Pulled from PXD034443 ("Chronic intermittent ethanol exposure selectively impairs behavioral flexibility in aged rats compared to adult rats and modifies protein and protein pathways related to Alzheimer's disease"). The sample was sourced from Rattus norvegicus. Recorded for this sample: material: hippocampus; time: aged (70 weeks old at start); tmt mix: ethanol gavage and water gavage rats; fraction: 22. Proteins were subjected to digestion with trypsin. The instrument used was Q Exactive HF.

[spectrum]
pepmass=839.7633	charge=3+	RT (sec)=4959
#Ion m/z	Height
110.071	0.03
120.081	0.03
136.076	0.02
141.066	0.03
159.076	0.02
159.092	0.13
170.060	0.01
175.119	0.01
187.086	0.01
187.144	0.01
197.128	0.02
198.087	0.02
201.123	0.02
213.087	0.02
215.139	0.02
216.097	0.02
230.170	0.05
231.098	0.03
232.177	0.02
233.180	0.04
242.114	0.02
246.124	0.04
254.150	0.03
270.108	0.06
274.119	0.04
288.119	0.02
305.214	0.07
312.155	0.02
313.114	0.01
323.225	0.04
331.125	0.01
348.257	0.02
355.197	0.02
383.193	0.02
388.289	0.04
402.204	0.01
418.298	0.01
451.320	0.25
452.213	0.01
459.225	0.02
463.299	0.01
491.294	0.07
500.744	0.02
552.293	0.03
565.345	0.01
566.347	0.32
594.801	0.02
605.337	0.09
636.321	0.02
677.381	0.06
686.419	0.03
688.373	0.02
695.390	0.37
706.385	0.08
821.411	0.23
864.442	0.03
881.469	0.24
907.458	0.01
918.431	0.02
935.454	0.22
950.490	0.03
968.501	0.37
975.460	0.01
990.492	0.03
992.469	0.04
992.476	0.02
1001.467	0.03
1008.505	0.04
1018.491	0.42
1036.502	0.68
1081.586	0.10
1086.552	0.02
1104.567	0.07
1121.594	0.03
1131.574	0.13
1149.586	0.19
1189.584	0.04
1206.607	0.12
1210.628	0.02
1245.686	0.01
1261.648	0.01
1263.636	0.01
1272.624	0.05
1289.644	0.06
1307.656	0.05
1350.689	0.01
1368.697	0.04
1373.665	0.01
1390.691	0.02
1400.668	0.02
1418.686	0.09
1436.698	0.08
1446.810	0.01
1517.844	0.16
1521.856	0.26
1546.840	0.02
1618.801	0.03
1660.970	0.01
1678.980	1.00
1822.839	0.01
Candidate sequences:
1. (tmtpro)-WNTDNTLGTEISWEN(deam)K(tmtpro): very high, 99%
PTMs: a TMTpro tag on the N-terminus, deamidation on N15 and a TMTpro tag on K16 | Molecular formula: C99[13C]14H171N23[15N]4O37 | Mass error: +0.0 ppm | Explained intensity: 68% | Cleavages seen: 15 of 15 | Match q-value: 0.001 | Protein match: Non-selective voltage-gated ion channel VDAC3 (Vdac3, Q9R1Z0) | Neutral mass: 2516.268 Da | Order taken from the database: none
Labelled peaks:
m/z 141.066: GT-H2O internal
m/z 159.076: GT internal
m/z 159.092: immonium W
m/z 187.144: TL-CO internal
m/z 197.128: TL-H2O internal
m/z 198.087: NT-H2O internal
m/z 201.123: IS internal
m/z 213.087: TE-H2O internal
m/z 215.139: TL internal
m/z 216.097: NT internal
m/z 231.098: TE internal
m/z 246.124: SW-CO internal
m/z 270.108: GTE-H2O internal
m/z 274.119: SW internal
m/z 288.119: GTE internal
m/z 305.214: intact tag
m/z 313.114: NTD-H2O internal
m/z 331.125: NTD internal
m/z 451.320: y1
m/z 463.299: a1
m/z 491.294: b1
m/z 566.347: y2
m/z 605.337: b2
m/z 677.381: y3-H2O
m/z 688.373: b3-H2O
m/z 695.390: y3
m/z 706.385: b3
m/z 821.411: b4
m/z 864.442: y4-NH3
m/z 881.469: y4
m/z 907.458: a5
m/z 918.431: b5-NH3
m/z 935.454: b5
m/z 950.490: y5-H2O
m/z 968.501: y5
m/z 1008.505: a6
m/z 1018.491: b6-H2O
m/z 1036.502: b6
m/z 1081.586: y6
m/z 1121.594: a7
m/z 1131.574: b7-H2O
m/z 1149.586: b7
m/z 1189.584: b8-NH3
m/z 1206.607: b8
m/z 1210.628: y7
m/z 1289.644: b9-H2O
m/z 1307.656: b9
m/z 1350.689: y9-H2O
m/z 1368.697: y9
m/z 1418.686: b10-H2O
m/z 1436.698: b10
m/z 1618.801: b12-H2O